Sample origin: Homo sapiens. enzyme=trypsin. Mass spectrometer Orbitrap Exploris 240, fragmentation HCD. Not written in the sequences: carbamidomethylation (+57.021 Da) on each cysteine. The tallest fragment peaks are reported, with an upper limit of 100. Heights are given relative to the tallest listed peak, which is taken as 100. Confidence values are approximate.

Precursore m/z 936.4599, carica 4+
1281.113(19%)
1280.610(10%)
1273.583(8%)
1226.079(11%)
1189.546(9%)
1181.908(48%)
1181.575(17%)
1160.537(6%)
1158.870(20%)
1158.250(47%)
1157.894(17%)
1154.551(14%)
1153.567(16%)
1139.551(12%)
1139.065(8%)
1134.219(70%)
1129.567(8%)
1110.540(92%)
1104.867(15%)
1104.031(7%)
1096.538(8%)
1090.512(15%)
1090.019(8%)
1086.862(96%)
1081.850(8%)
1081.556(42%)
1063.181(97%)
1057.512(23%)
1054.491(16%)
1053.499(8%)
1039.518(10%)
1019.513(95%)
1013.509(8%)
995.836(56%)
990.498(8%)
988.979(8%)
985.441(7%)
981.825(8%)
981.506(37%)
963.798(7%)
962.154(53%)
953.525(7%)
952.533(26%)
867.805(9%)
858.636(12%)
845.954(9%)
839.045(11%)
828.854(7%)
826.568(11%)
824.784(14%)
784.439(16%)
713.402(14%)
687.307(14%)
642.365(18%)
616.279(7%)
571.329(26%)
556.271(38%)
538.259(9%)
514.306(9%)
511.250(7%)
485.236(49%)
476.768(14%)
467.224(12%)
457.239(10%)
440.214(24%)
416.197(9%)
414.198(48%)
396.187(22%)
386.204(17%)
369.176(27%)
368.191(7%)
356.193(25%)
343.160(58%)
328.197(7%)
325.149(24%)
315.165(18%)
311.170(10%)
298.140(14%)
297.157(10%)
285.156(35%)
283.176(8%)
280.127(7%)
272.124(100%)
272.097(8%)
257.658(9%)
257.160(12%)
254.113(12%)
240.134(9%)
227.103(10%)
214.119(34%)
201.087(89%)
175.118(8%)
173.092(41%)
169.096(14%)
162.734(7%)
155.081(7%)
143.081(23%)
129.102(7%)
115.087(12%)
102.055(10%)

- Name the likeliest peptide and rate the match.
  AEAAAAAMATPARPGEAEDAAERPLQDEPAAAAGPGKGR
Confidence: secure
Runners-up: none in contention

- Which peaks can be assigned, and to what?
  {"175.118": "y(1)", "514.306": "y(5)", "257.658": "y(5)^2", "571.329": "y(6)", "642.365": "y(7)", "713.402": "y(8)", "784.439": "y(9)", "952.533": "y(11)", "476.768": "y(11)^2", "1081.556": "y(12)", "845.954": "y(17)^2", "981.506": "y(20)^2", "1139.065": "y(23)^2", "1280.610": "y(26)^2", "962.154": "y(29)^3", "995.836": "y(30)^3", "1019.513": "y(31)^3", "1063.181": "y(32)^3", "1086.862": "y(33)^3", "1110.540": "y(34)^3", "1134.219": "y(35)^3", "1157.894": "y(36)^3", "1181.575": "y(37)^3", "201.087": "b(2)", "272.124": "b(3)", "343.160": "b(4)", "414.198": "b(5)", "485.236": "b(6)", "556.271": "b(7)", "687.307": "b(8)", "254.113": "b(3)-H2O", "325.149": "b(4)-H2O", "396.187": "b(5)-H2O", "467.224": "b(6)-H2O", "538.259": "b(7)-H2O", "173.092": "a(2)", "315.165": "a(4)", "386.204": "a(5)", "457.239": "a(6)", "115.087": "internal AA-CO", "143.081": "internal AA", "155.081": "internal PG", "169.096": "internal PA", "214.119": "internal AAA", "227.103": "internal EP", "240.134": "internal PAA", "280.127": "internal EPA-H2O", "283.176": "internal PGK", "285.156": "internal AAAA", "297.157": "internal AAGP", "298.140": "internal EPA", "311.170": "internal PAAA", "369.176": "internal EPAA", "102.055": "imm(E)", "1181.908": "y(37)^3 iso1", "1281.113": "y(26)^2 iso1"}

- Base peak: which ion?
  What appears at m/z 272.124 is b(3), namely the first 3 residues (AEA), charge 1+.